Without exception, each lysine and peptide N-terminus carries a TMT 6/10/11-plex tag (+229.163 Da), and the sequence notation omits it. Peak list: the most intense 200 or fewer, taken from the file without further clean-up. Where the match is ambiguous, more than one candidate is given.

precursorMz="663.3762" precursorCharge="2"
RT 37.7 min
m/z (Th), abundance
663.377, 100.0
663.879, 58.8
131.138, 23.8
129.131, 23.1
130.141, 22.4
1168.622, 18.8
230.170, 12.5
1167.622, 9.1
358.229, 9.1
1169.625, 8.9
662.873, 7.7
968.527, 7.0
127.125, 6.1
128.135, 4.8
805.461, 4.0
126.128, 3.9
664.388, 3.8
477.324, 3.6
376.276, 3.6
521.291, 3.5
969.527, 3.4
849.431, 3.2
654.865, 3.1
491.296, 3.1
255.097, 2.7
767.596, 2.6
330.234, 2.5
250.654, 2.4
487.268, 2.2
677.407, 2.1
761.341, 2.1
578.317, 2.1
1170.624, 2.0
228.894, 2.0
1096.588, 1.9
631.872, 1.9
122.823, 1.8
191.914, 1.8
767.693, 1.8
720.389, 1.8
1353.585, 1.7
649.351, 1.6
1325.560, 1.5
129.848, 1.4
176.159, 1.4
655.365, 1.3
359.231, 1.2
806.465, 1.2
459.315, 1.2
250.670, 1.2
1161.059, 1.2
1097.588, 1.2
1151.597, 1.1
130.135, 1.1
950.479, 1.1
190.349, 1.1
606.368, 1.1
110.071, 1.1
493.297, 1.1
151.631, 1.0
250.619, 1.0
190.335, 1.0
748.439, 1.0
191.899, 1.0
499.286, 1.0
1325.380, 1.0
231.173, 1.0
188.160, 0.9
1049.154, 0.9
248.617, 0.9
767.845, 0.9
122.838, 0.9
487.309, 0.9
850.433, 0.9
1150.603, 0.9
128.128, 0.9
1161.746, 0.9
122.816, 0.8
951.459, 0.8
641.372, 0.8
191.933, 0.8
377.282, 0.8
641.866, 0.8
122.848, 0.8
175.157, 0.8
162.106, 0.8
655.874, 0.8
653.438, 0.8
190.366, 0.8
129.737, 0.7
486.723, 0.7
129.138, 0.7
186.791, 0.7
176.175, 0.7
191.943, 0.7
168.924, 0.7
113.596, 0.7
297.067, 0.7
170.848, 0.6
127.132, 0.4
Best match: QYGAAETK
Estimated confidence: 99%
Formula: C53[13C]8H98N12[15N]2O18 | Precursor error: -1.1 ppm | Share of listed intensity explained: 73% | Order not shown by the fragments: none
Interpreted peaks: 126.128 (reporter); 127.125 (reporter); 127.132 (reporter); 128.128 (reporter); 128.135 (reporter); 129.131 (reporter); 129.138 (reporter); 130.135 (reporter); 130.141 (reporter); 131.138 (reporter); 230.170 (whole tag); 231.173 (whole tag iso1); 330.234 (a1); 358.229 (b1); 359.231 (b1 iso1); 376.276 (y1); 377.282 (y1 iso1); 459.315 (y2-H2O); 477.324 (y2); 493.297 (a2); 521.291 (b2); 578.317 (b3); 606.368 (y3); 649.351 (b4); 654.865 (precursor-NH3²⁺); 655.365 (precursor-NH3²⁺ iso1); 663.377 (precursor²⁺); 663.879 (precursor²⁺ iso1); 677.407 (y4); 720.389 (b5); 748.439 (y5); 805.461 (y6); 806.465 (y6 iso1); 849.431 (b6); 850.433 (b6 iso1); 950.479 (b7); 968.527 (y7); 969.527 (y7 iso1)

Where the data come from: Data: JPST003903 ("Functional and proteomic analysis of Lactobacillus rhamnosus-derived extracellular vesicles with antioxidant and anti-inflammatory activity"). Origin (species): Lacticaseibacillus rhamnosus. Experimental condition: strain: BS-Pro-8 (KCTC 15876BP); material: bacterial vesicles (extracellular vesicles and cell-derived vesicles, pooled); method: TMT 6-plex, nano-LC C18, Orbitrap Exploris 480; tmt channels: extracellular vesicles and cell-derived vesicles. Enzyme used for proteolysis: trypsin. The data were collected using HCD fragmentation.